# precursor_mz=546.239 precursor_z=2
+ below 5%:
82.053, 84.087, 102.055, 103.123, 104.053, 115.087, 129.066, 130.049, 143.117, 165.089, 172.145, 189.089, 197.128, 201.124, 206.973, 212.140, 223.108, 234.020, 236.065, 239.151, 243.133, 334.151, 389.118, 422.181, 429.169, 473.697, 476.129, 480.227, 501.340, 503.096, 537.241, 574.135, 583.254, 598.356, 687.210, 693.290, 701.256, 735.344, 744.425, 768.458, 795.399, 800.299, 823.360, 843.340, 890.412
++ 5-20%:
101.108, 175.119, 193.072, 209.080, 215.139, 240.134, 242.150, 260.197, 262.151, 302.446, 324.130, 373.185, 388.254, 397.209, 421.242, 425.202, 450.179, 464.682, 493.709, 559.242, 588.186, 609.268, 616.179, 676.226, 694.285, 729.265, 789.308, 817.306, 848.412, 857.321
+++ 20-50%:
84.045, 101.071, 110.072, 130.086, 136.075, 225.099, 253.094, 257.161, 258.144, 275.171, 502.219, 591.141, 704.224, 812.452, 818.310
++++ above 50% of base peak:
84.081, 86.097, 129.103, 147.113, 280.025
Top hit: DHAVDLIQK with an iron(III) ion in place of three protons (+52.911 Da); the site is not settled, probability 90%
Identified fragments: 84.045 = immonium Q-NH3; 84.081 = immonium K-NH3; 86.097 = immonium L/I; 101.071 = immonium Q; 101.108 = immonium K; 110.072 = immonium H; 129.103 = y1-H2O; 130.086 = y1-NH3; 147.113 = y1; 225.099 = a2; 253.094 = b2; 257.161 = y2-H2O; 258.144 = y2-NH3; 275.171 = y2; 324.130 = b3; 388.254 = y3; 501.340 = y4; 537.241 = p-H2O^2+; 591.141 = b5; 676.226 = a6; 704.224 = b6; 789.308 = a7; 817.306 = b7

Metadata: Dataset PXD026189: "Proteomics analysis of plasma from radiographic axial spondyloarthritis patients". The sample comes from Homo sapiens. Experimental condition: material: depleted plasma; time: baseline; treatment: none (pre-treatment); clinical group: axial spondyloarthritis, non-responder. Digestion enzyme: trypsin. Mass spectrometer used: Q Exactive HF.